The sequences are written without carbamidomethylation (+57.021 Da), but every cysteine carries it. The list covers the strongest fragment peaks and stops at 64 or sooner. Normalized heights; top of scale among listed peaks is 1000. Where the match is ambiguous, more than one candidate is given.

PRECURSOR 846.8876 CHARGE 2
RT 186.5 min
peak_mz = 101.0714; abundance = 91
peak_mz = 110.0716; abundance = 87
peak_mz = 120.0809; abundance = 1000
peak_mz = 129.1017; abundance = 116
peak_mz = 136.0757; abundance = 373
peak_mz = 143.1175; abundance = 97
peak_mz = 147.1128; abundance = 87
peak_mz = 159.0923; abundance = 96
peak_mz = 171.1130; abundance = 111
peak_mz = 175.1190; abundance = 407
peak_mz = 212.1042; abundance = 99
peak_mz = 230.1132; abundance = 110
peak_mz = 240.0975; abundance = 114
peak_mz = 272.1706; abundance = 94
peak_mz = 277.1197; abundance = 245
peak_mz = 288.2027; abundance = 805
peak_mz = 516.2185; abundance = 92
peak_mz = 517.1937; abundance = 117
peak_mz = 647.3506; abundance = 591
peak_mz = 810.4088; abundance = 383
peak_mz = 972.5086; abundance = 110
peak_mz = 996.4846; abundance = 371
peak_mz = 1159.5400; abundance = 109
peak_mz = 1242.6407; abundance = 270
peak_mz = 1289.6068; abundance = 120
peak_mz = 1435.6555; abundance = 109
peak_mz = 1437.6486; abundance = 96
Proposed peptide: QEFEYWYPFDIR (prob. 98%)
Mods: none | Chemical formula: C83H105N17O22 | Calculated mass: 1691.7620 Da | Backbone bonds with an ion: 7 of 11 | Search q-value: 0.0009 | Neutral mass: 1691.761 Da
Fragment assignments: 101.0714 [a1]; 120.0809 [imm F]; 136.0757 [imm Y]; 159.0923 [imm W]; 175.1190 [y1]; 230.1132 [a2]; 240.0975 [b2-18]; 288.2027 [y2]; 516.2185 [b4-18]; 517.1937 [b4-17]; 647.3506 [y5]; 810.4088 [y6]; 996.4846 [y7]; 1159.5400 [y8]; 1435.6555 [y10]

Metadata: Protease for the digest: trypsin. Instrument = Q Exactive.